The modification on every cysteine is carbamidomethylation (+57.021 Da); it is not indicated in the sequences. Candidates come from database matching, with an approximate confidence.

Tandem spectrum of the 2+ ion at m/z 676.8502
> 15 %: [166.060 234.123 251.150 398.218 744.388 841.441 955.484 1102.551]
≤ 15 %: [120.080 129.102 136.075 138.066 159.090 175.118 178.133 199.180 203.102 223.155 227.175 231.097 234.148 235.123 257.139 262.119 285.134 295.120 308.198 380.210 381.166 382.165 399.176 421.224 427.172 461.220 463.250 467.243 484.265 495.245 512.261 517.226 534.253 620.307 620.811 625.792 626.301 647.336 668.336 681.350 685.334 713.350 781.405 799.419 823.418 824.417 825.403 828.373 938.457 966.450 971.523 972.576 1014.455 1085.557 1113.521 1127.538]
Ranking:
* IHFNPPLPMMR (confidence 0.99)
Modified residues: none; Elemental formula: C62H97N17O13S2; Cleavages seen: 8 of 10; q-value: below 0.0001; Source protein: Amine oxidase [flavin-containing] B (MAOB, P27338); Taxon: Homo sapiens; Order not fixed by the main ion series: P8-M10
Assigned peaks: {"841.441": "y7", "1102.551": "y9", "251.150": "b2", "955.484": "y8", "398.218": "b3", "234.123": "int(FN-CO)", "744.388": "y6", "223.155": "a2", "824.417": "y7-NH3", "285.134": "int(HF)", "512.261": "b4", "620.811": "y10^2+ 13C", "620.307": "y10^2+", "534.253": "y4", "421.224": "y7^2+", "175.118": "y1", "938.457": "y8-NH3", "257.139": "int(HF-CO)", "399.176": "int(HFN)", "517.226": "y4-NH3", "484.265": "a4", "120.080": "imm(F)", "380.210": "b3-H2O", "308.198": "int(PPL)", "668.336": "prec-NH3^2+", "262.119": "int(FN)", "647.336": "y5"}

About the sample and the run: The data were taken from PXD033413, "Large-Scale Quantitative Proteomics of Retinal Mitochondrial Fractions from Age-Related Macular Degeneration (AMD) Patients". Source organism: Homo sapiens. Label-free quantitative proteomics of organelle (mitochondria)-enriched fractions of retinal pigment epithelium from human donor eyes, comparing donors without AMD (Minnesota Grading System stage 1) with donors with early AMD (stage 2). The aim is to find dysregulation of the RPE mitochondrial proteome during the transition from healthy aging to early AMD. Experimental condition: material: retinal pigment epithelium, organelle-enriched fraction; clinical group: early AMD (Minnesota Grading System stage 2). Peptides were generated by digestion with trypsin. Source instrument: Orbitrap Fusion Lumos.